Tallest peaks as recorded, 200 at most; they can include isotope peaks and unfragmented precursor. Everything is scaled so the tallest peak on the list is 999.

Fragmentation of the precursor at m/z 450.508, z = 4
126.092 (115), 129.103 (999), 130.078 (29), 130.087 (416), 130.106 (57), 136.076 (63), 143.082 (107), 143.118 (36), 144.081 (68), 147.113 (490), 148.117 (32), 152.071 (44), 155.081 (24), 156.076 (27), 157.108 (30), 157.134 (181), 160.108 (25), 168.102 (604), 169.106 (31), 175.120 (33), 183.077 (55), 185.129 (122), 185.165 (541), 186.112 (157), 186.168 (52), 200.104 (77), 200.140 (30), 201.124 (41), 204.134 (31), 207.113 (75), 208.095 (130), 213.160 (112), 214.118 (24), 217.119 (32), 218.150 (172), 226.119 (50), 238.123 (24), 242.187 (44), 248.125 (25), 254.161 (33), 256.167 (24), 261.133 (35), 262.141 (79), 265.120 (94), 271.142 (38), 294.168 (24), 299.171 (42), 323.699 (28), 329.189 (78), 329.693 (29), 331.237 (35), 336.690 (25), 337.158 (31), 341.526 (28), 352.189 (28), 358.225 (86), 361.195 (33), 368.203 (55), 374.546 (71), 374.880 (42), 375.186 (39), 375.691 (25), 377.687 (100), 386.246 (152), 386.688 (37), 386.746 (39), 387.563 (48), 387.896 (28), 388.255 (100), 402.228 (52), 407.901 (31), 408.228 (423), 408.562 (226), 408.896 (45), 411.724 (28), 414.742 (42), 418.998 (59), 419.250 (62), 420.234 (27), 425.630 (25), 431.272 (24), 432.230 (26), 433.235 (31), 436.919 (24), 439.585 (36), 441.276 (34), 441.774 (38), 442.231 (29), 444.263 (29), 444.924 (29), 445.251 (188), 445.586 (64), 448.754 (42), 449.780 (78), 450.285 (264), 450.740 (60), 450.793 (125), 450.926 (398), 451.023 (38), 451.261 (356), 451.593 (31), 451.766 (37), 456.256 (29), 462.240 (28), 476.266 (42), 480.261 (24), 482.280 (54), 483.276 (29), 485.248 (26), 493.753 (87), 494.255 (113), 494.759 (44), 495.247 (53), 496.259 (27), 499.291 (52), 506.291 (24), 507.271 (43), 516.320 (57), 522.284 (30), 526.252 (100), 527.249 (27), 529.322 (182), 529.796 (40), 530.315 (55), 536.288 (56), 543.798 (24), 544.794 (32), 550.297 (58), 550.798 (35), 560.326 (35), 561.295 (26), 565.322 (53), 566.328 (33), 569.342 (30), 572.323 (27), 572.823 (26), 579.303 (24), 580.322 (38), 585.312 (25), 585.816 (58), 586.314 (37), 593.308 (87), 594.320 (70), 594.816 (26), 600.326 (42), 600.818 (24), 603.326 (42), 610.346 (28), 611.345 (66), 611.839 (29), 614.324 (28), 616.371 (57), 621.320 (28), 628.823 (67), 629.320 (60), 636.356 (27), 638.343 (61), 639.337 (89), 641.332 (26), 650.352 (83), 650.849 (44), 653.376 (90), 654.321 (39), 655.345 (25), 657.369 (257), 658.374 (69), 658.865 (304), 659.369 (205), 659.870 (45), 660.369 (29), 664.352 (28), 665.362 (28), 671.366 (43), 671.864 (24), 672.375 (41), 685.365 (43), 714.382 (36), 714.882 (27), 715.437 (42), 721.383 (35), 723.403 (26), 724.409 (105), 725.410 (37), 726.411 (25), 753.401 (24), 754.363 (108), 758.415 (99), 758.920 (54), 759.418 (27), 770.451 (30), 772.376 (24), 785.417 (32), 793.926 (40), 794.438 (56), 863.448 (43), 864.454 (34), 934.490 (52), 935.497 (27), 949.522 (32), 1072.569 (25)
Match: VLAAQPRNPQAHQGLAK, confident, 99%
Modified residues: none; Elemental formula: C78H131N27O22; Calculated mass: 1797.9962 Da; Matched intensity: 33%; From protein: Uncharacterized protein (NITMOv2_1002, A0A0K2G9A6); Protein's organism: Nitrospira moscoviensis; Observed mass: 1798.003 Da; Residues the ladder does not order: V1-L2, A4-Q5, R7-N8, P9-Q10
Peak assignments: 129.10 y1-H2O, 185.17 a2, 147.11 y1, 130.09 y1-NH3, 658.87 y12++, 659.37 y12++ iso1, 218.15 y2, 213.16 b2, 724.41 y7, 388.26 y4, 758.42 y14++, 653.38 y6, 650.35 y12-NH3++, 516.32 y5, 130.11 y1-H2O iso1, 368.20 int PRN, 758.92 y14++ iso1, 499.29 y5-NH3, 186.17 a2 iso1, 659.87 y12++ iso2, 650.85 y12-NH3++ iso1, 299.17 int QGL, 201.12 y2-NH3, 529.80 b10-NH3++, 793.93 y15++, 271.14 int AAQ, 725.41 y7 iso1, 439.59 y12+++, 714.38 y13-NH3++, 331.24 y3, 148.12 y1 iso1, 785.42 y15-NH3++, 949.52 y9, 200.14 y2-H2O, 660.37 y12++ iso3, 664.35 int PRNPQA, 610.35 y11++, 714.88 y13-NH3++ iso1, 636.36 y6-NH3, 759.42 y14++ iso2, 726.41 y7 iso2, 256.17 int LAA

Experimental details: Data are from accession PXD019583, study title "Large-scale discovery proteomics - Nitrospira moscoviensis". Origin (species): Nitrospira moscoviensis. The sample: strain: M-1; genome: NZ_CP011801.1; material: cells; medium: NOB mineral salts medium with nitrite; setting: membrane bioreactor, steady state; extract: membrane protein fraction (DDM solubilised). Digestion was done with trypsin. Instrument used: Q Exactive.